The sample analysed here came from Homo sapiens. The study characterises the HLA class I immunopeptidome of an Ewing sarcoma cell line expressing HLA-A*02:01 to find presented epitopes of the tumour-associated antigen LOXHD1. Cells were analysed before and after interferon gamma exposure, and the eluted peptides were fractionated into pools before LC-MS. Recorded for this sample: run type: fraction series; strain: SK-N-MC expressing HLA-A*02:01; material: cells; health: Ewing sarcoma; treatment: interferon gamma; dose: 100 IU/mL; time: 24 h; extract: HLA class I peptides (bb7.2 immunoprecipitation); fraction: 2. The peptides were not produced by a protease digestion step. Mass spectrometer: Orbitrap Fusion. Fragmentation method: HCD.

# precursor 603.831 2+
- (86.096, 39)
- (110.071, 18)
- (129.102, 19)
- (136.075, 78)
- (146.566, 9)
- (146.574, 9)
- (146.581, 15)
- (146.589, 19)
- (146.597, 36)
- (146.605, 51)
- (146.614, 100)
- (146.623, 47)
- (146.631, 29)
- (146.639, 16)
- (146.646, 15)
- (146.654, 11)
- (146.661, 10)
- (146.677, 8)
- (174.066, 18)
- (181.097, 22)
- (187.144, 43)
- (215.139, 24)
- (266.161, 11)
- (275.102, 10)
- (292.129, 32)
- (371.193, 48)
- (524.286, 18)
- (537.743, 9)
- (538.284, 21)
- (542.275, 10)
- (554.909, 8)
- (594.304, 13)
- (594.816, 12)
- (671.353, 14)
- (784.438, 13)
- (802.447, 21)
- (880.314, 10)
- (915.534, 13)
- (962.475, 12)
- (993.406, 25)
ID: YQIHKEYLL
Reliability: 0.99
Modified residues: none
Elemental formula: C58H87N13O15
Theoretical neutral mass: 1205.6445 Da
Share of listed intensity explained: 28%
Backbone bonds with an ion: 5 of 8
Taxon: Homo sapiens
Observed mass: 1205.647 Da
Order taken from the database: Y1-Q2, K5-Y7
Matched peaks: 136.075 = imm(Y); 86.096 = imm(L/I); 292.129 = b2; 802.447 = y6; 538.284 = b8++; 110.071 = imm(H); 784.438 = y6-H2O; 915.534 = y7; 962.475 = b7; 542.275 = b4; 275.102 = b2-NH3